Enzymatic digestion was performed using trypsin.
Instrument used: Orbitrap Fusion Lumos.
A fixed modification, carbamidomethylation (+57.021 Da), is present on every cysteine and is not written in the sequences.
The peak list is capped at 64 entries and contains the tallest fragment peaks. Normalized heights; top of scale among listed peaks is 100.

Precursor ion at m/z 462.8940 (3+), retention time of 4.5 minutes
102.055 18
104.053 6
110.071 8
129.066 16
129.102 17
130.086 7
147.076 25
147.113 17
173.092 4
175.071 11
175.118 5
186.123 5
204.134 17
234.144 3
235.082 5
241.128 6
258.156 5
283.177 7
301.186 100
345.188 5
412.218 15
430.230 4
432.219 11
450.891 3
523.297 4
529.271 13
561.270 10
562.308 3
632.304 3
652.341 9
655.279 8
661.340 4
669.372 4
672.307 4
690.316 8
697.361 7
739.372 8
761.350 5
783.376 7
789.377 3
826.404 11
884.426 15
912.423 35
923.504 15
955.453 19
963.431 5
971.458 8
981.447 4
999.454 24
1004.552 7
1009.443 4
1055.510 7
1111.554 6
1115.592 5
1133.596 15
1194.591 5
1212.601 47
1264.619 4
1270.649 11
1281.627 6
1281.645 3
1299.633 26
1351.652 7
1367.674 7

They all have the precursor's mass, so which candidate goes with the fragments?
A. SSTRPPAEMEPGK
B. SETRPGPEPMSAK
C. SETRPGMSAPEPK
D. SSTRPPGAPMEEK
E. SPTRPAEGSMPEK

A (SSTRPPAEMEPGK). Compare the matched b and y ions: 16 for A, 2 for B, 2 for C, 9 for D and 3 for E.

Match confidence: very strong
Labelled peaks:
ion	m/z
y3	301.186
y11	1212.601
y12	1299.633
a2	147.076
y9	955.453
imm(E)	102.055
y2	204.134
y1-H2O	129.102
y1	147.113
y4-H2O	412.218
b5	529.271
b8	826.404
b2	175.071
b4	432.219
y5	561.270
y6	690.316
internal-PPAEME	655.279
y1-NH3	130.086
b7	697.361
y3-H2O	283.177
y12-H2O	1281.627
y10	1111.554
imm(M)	104.053
y7	761.350
internal-TR	258.156
y11-H2O	1194.591
y2-H2O	186.123
internal-STR	345.188
y4	430.230
y6-H2O	672.307